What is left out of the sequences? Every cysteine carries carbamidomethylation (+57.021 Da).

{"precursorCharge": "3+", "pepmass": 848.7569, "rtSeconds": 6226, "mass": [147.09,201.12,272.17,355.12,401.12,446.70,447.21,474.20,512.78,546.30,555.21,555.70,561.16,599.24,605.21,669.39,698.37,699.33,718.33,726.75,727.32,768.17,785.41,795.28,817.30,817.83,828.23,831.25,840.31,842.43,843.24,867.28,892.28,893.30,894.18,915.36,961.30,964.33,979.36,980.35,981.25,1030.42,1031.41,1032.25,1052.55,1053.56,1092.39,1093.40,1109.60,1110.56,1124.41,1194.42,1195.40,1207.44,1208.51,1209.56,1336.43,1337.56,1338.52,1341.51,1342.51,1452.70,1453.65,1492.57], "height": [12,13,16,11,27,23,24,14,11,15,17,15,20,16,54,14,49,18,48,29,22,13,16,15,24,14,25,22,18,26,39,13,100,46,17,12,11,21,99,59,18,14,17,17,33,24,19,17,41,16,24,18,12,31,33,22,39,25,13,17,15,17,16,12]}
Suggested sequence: LRETVVSGPLGVEDISPSM(ox)SPDDK
Certainty: confident
Also possible: nothing close
PTMs: oxidation on M19
Calculated monoisotopic mass: 2543.2425 Da
Precursor mass error: +2.5 ppm
Bond coverage: 15 of 23
From protein: TP53-binding protein 1 (Trp53bp1, A0A5H1ZRL7)
Position in protein: 1358-1381
Residues whose order the peaks leave open: L1-V5, P9-L10, S18-M19, P21-D23
Marked peaks: 147.09: y1, 474.20: y4, 561.16: y5, 795.28: y7, 892.28: y8, 446.70: y8^2, 979.36: y9, 1092.39: y10, 1207.44: y11, 1336.43: y12, 718.33: y13^2, 1492.57: y14, 599.24: b5, 698.37: b6, 785.41: b7, 842.43: b8, 1052.55: b10, 1109.60: b11, 555.21: b11^2, 1208.51: b12, 605.21: b12^2, 669.39: b13^2, 1452.70: b14, 726.75: b14^2, 961.30: y9-H2O, 699.33: b6 M+1, 893.30: y8 M+1, 980.35: y9 M+1, 1053.56: b10 M+1, 1093.40: y10 M+1, 1110.56: b11 M+1, 1209.56: b12 M+1, 1337.56: y12 M+1, 1453.65: b14 M+1

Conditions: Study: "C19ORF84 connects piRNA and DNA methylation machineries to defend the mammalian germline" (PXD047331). The analysed material came from Mus musculus. Proteins were digested with trypsin. Which instrument and fragmentation? Orbitrap Fusion Lumos and HCD. Fragment tolerance: 0.5 m/z.